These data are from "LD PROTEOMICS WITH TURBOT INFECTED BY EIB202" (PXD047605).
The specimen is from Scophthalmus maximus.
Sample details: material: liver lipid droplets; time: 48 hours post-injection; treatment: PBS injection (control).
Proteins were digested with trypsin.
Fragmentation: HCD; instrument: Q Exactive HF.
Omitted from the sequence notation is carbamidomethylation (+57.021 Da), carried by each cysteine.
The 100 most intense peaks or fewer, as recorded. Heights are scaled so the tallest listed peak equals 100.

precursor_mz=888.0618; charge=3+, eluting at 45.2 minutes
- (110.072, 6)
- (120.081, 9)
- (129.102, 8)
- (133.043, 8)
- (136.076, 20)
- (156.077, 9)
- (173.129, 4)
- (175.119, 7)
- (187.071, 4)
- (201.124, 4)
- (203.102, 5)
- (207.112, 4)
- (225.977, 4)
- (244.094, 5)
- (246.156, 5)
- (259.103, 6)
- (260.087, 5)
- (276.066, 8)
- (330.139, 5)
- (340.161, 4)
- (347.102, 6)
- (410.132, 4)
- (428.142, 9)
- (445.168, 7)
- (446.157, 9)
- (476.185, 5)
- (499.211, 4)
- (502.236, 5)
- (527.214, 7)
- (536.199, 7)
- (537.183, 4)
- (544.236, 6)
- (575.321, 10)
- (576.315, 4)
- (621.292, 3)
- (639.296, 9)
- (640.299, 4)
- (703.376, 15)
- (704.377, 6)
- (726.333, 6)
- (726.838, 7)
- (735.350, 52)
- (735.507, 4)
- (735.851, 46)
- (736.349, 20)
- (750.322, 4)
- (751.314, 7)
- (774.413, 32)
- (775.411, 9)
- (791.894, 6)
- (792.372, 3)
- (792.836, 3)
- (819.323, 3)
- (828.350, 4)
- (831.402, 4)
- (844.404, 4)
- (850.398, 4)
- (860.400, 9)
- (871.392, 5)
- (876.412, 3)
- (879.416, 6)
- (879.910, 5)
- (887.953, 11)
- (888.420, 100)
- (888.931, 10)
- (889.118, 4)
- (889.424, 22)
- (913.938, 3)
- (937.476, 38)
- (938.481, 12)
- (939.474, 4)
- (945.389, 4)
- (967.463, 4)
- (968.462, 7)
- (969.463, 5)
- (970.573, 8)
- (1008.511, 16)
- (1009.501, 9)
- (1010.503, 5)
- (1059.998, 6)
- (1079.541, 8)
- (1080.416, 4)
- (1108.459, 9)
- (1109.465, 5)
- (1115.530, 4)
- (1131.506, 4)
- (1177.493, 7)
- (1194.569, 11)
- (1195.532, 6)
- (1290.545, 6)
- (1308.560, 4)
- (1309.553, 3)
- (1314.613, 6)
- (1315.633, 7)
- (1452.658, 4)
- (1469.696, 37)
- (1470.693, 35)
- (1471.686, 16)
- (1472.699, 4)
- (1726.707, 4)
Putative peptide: SEMEM[Oxidation]AHLYSLCDAAYAQTEVAR
Assignment confidence: 50%
Next best: SEM[Oxidation]EMAHLYSLCDAAYAQTEVAR, 45%
Too few site-determining ions to place the modification firmly.
Interpreted peaks, taking the likeliest candidate:
- y8, 937.48
- y7, 774.41
- immonium Y, 136.08
- y9, 1008.51
- y6, 703.38
- y8 isotope, 938.48
- y11, 1194.57
- y5, 575.32
- b9, 1108.46
- y7 isotope, 775.41
- immonium C(cam), 133.04
- y10, 1079.54
- y1, 175.12
- immonium H, 110.07
- int(CDA), 347.10
- y6 isotope, 704.38
- b11-H2O, 1290.55
- int(SLCD), 476.19
- y2, 246.16
- b9 isotope, 1109.47
- b8, 945.39
- b11, 1308.56
- y15-H2O 2+, 850.40
- b11 isotope, 1309.55